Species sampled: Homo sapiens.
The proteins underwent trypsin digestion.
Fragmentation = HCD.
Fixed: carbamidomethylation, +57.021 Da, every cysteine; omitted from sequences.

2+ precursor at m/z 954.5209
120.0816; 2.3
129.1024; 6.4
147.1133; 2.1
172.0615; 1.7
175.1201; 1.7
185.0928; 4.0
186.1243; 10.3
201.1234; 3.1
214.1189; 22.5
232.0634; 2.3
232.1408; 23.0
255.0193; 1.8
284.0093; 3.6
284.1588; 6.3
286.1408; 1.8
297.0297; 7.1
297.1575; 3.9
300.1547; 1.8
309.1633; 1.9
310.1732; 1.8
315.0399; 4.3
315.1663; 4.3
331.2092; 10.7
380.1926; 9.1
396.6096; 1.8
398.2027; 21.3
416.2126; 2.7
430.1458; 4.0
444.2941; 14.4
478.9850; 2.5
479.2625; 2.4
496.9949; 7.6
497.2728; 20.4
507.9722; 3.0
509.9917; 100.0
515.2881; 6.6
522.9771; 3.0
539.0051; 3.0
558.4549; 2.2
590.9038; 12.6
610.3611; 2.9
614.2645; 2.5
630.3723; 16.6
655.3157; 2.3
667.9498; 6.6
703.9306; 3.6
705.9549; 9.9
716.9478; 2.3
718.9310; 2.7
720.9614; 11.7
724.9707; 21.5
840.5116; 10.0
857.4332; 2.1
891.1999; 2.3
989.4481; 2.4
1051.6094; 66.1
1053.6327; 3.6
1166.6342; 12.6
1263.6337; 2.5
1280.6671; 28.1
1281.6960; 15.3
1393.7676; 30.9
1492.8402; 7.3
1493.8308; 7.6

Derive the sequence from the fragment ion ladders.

Charge 2+ and m/z 954.5209 put the neutral mass of the precursor at 1907.027 Da.

y ions read from the C-terminal end; the starting point is water plus a proton (19.018):
y1 175.1201: +156.1023 = R
y2 232.1408: +57.0207 = G
y3 331.2092: +99.0684 = V
y4 444.2941: +113.0849 = L/I
y5 630.3723: +186.0782 = W
y7 840.5116: +210.1393 = possibly L/I + P
y9 1051.6094: +211.0978 = possibly N + P
y10 1166.6342: +115.0248 = D
y11 1280.6671: +114.0329 = N
y12 1393.7676: +113.1005 = L/I
y13 1492.8402: +99.0726 = V
Going from the last y ion to the whole peptide (MH+): 415.19 = a gap, not read here

Stepping through the b ions from the N-terminus, beginning from a proton (1.007):
b2 214.1189: +213.1116 = possibly G + R, or N + V
b3 315.1663: +101.0474 = T
b4 416.2126: +101.0463 = T
b5 515.2881: +99.0755 = V
b ion 857.4332: +342.1451 = a gap, not read here

Result: <gap 213.1116>TTVLND<gap 211.0978><gap 210.1393>WLVGR, incomplete where a mass is shown. Mass does not tell L from I, so L stands for either.

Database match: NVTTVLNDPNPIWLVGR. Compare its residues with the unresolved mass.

NV accounts for the 213.1116 gap (calc. 213.111).
PN accounts for the 211.0978 gap (calc. 211.096).
PI accounts for the 210.1393 gap (calc. 210.137).
The whole peptide comes to 1907.026 Da, against 1907.027 measured.

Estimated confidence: confident, 99%
Annotated peaks:
- y9, 1051.6094
- y12, 1393.7676
- y11, 1280.6671
- y2, 232.1408
- b2, 214.1189
- b4-H2O, 398.2027
- b5-H2O, 497.2728
- y5, 630.3723
- y4, 444.2941
- y10, 1166.6342
- y3, 331.2092
- a2, 186.1243
- y7, 840.5116
- y13 13C, 1493.8308
- y13, 1492.8402
- b5, 515.2881
- b3, 315.1663
- b3-H2O, 297.1575
- internal VT, 201.1234
- b6-H2O, 610.3611
- b4, 416.2126
- y11-NH3, 1263.6337
- b8, 857.4332
- y1, 175.1201